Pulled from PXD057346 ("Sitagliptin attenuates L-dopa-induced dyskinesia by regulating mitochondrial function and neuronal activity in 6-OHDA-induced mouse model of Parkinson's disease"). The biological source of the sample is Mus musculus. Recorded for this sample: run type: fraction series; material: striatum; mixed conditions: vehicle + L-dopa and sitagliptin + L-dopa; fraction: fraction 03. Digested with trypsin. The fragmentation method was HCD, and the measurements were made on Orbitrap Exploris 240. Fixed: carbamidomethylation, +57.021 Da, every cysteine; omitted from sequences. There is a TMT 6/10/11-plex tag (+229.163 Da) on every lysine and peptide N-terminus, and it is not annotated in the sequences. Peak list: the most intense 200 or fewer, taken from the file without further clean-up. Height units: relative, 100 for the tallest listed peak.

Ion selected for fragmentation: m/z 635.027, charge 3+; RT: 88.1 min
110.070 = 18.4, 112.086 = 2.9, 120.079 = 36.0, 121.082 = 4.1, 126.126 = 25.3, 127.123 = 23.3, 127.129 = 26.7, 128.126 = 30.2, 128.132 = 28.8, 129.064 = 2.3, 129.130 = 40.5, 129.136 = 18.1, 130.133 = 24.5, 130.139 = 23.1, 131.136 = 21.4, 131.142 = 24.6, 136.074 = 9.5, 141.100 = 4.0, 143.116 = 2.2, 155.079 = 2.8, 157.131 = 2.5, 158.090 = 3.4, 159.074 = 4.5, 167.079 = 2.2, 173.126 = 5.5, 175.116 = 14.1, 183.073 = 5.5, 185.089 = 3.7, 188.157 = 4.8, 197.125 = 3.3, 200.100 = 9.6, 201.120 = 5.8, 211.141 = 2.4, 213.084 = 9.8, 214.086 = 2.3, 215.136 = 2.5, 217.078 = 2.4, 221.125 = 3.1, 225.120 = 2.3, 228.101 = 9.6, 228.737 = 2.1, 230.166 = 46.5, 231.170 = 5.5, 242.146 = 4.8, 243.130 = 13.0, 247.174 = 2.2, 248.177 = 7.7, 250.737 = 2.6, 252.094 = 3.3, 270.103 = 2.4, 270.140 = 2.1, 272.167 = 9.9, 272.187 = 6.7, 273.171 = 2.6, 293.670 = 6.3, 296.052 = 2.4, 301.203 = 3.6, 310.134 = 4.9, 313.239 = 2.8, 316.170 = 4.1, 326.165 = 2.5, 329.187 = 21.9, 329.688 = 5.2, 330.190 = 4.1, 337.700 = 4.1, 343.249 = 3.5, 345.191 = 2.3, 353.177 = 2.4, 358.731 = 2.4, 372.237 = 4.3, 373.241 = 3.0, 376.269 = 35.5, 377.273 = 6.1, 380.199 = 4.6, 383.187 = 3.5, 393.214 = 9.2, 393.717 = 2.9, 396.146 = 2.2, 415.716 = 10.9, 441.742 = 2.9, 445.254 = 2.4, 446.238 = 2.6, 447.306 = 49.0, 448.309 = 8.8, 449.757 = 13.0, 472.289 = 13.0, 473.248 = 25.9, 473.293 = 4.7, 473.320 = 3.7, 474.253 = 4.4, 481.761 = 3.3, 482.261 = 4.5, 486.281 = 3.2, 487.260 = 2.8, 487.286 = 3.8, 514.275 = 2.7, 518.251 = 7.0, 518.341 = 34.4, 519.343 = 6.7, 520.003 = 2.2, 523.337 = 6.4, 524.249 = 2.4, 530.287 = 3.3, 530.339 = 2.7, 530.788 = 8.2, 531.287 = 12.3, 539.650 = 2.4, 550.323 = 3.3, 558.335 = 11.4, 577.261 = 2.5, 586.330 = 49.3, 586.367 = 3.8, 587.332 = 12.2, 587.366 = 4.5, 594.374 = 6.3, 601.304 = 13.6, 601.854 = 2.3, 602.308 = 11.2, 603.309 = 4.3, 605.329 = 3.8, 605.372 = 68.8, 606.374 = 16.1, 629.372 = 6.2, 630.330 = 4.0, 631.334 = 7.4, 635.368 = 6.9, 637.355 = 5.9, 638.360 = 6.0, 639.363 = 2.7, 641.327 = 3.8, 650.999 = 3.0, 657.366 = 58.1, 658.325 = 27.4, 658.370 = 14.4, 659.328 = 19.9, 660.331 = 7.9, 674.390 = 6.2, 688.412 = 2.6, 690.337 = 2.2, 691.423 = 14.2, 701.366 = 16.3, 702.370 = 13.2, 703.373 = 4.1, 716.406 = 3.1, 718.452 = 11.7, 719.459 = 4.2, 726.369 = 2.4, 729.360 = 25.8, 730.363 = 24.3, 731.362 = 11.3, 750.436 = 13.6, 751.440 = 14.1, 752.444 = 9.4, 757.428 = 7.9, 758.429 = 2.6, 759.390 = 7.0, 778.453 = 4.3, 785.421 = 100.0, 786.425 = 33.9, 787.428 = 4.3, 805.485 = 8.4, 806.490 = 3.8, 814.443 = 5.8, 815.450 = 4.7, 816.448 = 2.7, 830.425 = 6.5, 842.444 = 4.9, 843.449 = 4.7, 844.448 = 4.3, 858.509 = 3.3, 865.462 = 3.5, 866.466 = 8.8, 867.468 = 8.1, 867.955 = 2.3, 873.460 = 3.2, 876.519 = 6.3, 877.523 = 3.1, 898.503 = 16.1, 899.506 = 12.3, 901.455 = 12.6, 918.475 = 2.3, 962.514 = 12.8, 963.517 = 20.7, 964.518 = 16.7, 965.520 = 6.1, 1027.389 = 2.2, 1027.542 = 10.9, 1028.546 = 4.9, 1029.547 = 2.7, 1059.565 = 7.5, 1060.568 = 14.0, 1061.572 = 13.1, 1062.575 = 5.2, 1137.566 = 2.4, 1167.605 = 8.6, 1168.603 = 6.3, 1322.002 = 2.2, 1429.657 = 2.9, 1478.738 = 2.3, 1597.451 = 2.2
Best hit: DQIAQLEASLSAAK
Estimated probability: 99%
PTMs: only the fixed ones
Molecular formula: C77[13C]8H145N19[15N]2O27
Explained intensity: 54%
Cleavages seen: 13 of 13
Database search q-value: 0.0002
Protein: Lamin-B1 (Lmnb1, P14733)
Taxon: Mus musculus
Neutral mass: 1902.059 Da
Order not fixed by the main ion series: none
Fragment annotation: reporter ion = 126.126, reporter ion = 127.123, reporter ion = 127.129, reporter ion = 128.126, reporter ion = 128.132, reporter ion = 129.130, reporter ion = 129.136, reporter ion = 130.133, reporter ion = 130.139, reporter ion = 131.136, reporter ion = 131.142, internal AS = 159.074, internal SL-CO = 173.126, internal AQ = 200.100, internal SL = 201.120, internal LE-CO = 215.136, internal LE-H2O = 225.120, tag ion = 230.166, tag ion isotope = 231.170, internal QI = 242.146, internal LE = 243.130, b1 = 345.191, y1 = 376.269, y1 isotope = 377.273, a2 = 445.254, y2 = 447.306, y2 isotope = 448.309, b2 = 473.248, b2 isotope = 474.253, y3 = 518.341, y3 isotope = 519.343, a3 = 558.335, b3 = 586.330, b3 isotope = 587.332, y4-H2O = 587.366, y4 = 605.372, y4 isotope = 606.374, a4 = 629.372, b4 = 657.366, b4 isotope = 658.370, y5 = 718.452, y5 isotope = 719.459, a5 = 757.428, a5 isotope = 758.429, b5 = 785.421, b5 isotope = 786.425, b5 2nd isotope = 787.428, y6 = 805.485, y6 isotope = 806.490, y7-H2O = 858.509, y7 = 876.519, y7 isotope = 877.523, b6 = 898.503, b6 isotope = 899.506, b7 = 1027.542, b7 isotope = 1028.546, b7 2nd isotope = 1029.547, b9-H2O = 1167.605, b9-H2O isotope = 1168.603